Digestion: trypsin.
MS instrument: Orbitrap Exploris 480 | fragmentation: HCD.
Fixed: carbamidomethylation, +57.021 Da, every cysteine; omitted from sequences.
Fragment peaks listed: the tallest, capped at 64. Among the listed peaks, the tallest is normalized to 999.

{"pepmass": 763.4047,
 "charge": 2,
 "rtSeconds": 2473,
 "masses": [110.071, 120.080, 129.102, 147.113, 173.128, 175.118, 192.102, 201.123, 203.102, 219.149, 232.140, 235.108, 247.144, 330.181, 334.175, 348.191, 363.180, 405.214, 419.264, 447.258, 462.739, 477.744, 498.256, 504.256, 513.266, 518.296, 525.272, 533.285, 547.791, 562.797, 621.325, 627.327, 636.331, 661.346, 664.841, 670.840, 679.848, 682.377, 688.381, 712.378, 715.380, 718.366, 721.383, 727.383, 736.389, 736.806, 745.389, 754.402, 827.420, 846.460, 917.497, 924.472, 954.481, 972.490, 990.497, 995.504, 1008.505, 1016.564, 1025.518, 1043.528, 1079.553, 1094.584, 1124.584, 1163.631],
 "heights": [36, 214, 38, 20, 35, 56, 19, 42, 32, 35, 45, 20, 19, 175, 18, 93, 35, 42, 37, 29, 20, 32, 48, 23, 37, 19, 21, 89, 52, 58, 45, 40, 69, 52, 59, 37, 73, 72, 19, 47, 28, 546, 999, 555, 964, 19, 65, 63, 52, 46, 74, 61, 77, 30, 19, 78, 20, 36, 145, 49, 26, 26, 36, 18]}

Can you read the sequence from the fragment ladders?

Precursor: m/z 763.4047; charge: 2+; neutral mass: 1524.795 Da.

y series, read from the C-terminus, beginning at water plus a proton (19.018):
y1 175.118: +156.100 = R
y2 232.140: +57.022 = G
y3 363.180: +131.040 = M
y5 533.285: +170.105 = perhaps A + V, or G + L/I (order unknown)
y6 661.346: +128.061 = Q
y7 718.366: +57.020 = G
y8 1008.505: +290.139 = K(+162.05)
y9 1079.553: +71.048 = A
Beyond the last y ion, up to the whole peptide (MH+): 446.25 = an unresolved gap

b-ion ladder, read starting at the N-terminus, from a single proton (1.007):
b2 201.123: +200.116 = perhaps L/I + S, or T + V (order unknown)
b3 348.191: +147.068 = F
b4 447.258: +99.067 = V
b5 518.296: +71.038 = A
b? 1163.631: +645.335 = an unresolved gap
Mass difference, last b ion to MH+ minus H2O: 344.16 = an unresolved gap

Putting the steps together: (200.116 Da)FVAK(hex)GQ(170.105 Da)MGR. This is not a full sequence.

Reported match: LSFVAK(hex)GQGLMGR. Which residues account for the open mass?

LS weighs 200.116, for the gap of 200.116.
GL weighs 170.106, for the gap of 170.105.
Peptide mass: 1524.797 Da (calculated).

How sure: probable, 90%
Fragment matches: immonium F at 120.080, a2 at 173.128, y1 at 175.118, b2 at 201.123, y2 at 232.140, b3-H2O at 330.181, internal SFV at 334.175, b3 at 348.191, y3 at 363.180, internal SFVA at 405.214, a4 at 419.264, b4 at 447.258, b5 at 518.296, y5 at 533.285, y6 at 661.346, y7 at 718.366, prec-H2O++ at 754.402, y8 at 1008.505, y9 at 1079.553, b10 at 1163.631